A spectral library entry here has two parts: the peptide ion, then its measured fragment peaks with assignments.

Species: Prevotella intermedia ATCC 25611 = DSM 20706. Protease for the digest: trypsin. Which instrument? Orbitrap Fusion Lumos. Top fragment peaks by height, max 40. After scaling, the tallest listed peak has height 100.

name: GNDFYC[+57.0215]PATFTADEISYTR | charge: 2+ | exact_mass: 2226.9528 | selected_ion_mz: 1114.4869
| 质荷比 | 相对强度 % | 归属 |
| --- | --- | --- |
| 120.08 | 5 | Imm-F |
| 136.08 | 6 | Imm-Y |
| 172.07 | 6 | b2 |
| 175.12 | 5 | y1 |
| 181.10 | 3 |  |
| 270.07 | 4 | b3-NH3 |
| 283.14 | 4 |  |
| 287.10 | 26 | b3 |
| 324.10 | 5 | int(YC[+57.0215]) |
| 329.13 | 5 | int(C[+57.0215]PA) |
| 371.14 | 4 |  |
| 389.15 | 11 |  |
| 405.14 | 6 |  |
| 406.17 | 9 | a4 |
| 417.14 | 6 | b4-NH3 |
| 434.17 | 8 | b4 |
| 439.23 | 3 | y3 |
| 447.13 | 6 |  |
| 526.26 | 12 | y4 |
| 534.20 | 3 |  |
| 549.18 | 4 |  |
| 552.21 | 8 |  |
| 569.24 | 5 | a5 |
| 597.23 | 6 | b5 |
| 639.35 | 9 | y5 |
| 712.24 | 5 |  |
| 768.39 | 23 | y6 |
| 883.42 | 8 | y7 |
| 954.45 | 10 | y8 |
| 1055.50 | 19 | y9 |
| 1202.57 | 21 | y10 |
| 1303.62 | 17 | y11 |
| 1374.66 | 9 | y12 |
| 1403.61 | 4 |  |
| 1404.61 | 5 |  |
| 1427.68 | 3 |  |
| 1453.70 | 7 | y13-H2O |
| 1471.71 | 100 | y13 |
| 1631.74 | 26 | y14 |
| 1794.80 | 7 | y15 |
//
Match probability: 99%